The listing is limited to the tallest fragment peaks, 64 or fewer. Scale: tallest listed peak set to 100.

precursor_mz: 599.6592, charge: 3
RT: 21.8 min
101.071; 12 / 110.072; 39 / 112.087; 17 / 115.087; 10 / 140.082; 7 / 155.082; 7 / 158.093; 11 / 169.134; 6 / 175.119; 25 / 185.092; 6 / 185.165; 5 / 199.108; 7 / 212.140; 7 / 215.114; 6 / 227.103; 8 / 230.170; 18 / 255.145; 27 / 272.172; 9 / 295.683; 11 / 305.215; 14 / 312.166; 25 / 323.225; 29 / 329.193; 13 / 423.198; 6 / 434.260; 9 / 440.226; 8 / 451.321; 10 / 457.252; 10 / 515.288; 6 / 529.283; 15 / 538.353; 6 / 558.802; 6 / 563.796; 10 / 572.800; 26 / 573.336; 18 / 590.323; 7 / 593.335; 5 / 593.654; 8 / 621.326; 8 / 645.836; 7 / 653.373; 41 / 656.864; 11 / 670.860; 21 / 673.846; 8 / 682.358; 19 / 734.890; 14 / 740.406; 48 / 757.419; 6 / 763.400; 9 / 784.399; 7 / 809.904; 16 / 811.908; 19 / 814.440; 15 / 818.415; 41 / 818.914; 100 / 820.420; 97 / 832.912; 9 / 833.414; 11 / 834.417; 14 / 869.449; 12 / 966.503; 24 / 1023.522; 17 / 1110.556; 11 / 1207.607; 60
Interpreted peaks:
175.119,y1
272.172,y2
329.193,y3
457.252,y4
653.373,y6
740.406,y7
869.449,y8
966.503,y9
1023.522,y10
1110.556,y11
1207.607,y12
682.358,y13(2+)
434.260,b1
295.683,b2(2+)
529.283,b7(2+)
572.800,b8(2+)
621.326,b9(2+)
670.860,b10(2+)
734.890,b11(2+)
763.400,b12(2+)
158.093,y1-NH3
255.145,y2-NH3
312.166,y3-NH3
440.226,y4-NH3
673.846,y13-NH3(2+)
573.336,b2-NH3
757.419,b4-NH3
814.440,b5-NH3
563.796,b8-H2O(2+)
593.654,prec-H2O(3+)
155.082,internal GP
185.092,internal PS
199.108,internal PE-CO
227.103,internal PE
101.071,imm(Q)
112.087,imm(R-NH3)
305.215,whole tag
Leading candidate: (+304.21)-ERPSGPESPVQGPR
Confidence in the match: confident
Mods: a TMTpro tag on the N-terminus
Molecular formula: C70[13C]7H126N22[15N]2O25
Theoretical neutral mass: 1795.9501 Da
Bond coverage: 13 of 13
From protein: Histone-lysine N-methyltransferase 2B (KMT2B, Q9UMN6)
Location: 854-867
Protein's organism: Homo sapiens
Order not shown by the fragments: none

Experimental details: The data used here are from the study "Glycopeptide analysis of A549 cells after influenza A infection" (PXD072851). Experimental condition: organism: Homo sapiens; influenza A virus; strain: A549; material: cells; fraction: F14. Protease for the digest: trypsin. Fragmentation used: HCD.